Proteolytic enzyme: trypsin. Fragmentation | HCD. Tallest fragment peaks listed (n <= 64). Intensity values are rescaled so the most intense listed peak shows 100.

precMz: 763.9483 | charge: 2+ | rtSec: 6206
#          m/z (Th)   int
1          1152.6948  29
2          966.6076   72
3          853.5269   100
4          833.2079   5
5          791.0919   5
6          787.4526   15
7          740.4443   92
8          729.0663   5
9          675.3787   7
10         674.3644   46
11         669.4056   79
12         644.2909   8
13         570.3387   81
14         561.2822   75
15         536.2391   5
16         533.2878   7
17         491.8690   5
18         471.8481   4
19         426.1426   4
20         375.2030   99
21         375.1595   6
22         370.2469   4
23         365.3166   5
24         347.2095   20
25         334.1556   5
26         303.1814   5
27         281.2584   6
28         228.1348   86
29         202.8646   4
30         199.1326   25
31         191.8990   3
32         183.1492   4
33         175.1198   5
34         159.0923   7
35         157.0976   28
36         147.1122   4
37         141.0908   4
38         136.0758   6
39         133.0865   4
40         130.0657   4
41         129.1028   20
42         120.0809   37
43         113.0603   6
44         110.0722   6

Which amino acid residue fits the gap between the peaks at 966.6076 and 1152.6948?
Observed difference: 186.0872. Matching residue: tryptophan (W). Residue mass: 186.0793.

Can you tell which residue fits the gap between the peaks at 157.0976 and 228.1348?
Taking the difference yields 71.0372, in agreement with alanine (A), residue mass 71.0371.

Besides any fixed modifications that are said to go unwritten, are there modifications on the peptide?
Yes. Modification list: carbamylation on the N-terminus.

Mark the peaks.
120.08 is imm(F) | 129.10 is a1 | 157.10 is b1 | 159.09 is imm(W) | 175.12 is y1 | 228.13 is b2 | 303.18 is y3 | 334.16 is int FW | 347.21 is a3 | 375.20 is b3 | 533.29 is a4 | 561.28 is b4 | 570.34 is y6 | 669.41 is y7 | 674.36 is b5 | 740.44 is y8 | 787.45 is b6 | 853.53 is y9 | 966.61 is y10 | 1152.69 is y11

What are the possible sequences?
(carb)-LAFWLLAVPAVGAR, 99%

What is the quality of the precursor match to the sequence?
The calculated m/z equals 763.9457; accordingly, the error equals +3.4 ppm.